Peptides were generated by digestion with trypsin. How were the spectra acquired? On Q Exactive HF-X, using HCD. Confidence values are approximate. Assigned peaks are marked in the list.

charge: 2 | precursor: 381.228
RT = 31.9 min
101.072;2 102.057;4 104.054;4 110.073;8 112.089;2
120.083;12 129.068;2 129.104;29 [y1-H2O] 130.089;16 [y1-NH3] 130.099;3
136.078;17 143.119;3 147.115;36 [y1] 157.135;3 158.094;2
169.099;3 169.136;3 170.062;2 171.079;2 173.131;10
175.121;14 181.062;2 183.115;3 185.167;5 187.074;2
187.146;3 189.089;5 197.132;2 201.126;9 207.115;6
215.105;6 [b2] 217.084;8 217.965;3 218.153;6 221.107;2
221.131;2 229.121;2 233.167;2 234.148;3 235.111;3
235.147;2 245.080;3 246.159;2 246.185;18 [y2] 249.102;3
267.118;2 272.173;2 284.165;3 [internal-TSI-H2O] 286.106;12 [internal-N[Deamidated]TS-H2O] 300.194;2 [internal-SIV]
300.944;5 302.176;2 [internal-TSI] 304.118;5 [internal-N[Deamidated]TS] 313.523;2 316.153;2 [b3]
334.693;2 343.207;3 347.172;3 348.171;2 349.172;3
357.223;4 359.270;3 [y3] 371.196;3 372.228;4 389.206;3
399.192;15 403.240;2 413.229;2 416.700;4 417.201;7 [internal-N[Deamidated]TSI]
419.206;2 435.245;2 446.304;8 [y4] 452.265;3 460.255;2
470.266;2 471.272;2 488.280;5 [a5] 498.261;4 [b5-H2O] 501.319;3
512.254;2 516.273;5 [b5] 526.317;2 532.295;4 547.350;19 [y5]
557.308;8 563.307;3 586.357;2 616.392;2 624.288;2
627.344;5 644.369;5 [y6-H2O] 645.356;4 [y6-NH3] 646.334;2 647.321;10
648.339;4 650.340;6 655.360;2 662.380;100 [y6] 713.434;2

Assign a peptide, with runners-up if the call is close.
VN[Deamidated]TSIVK
Confidence: 99%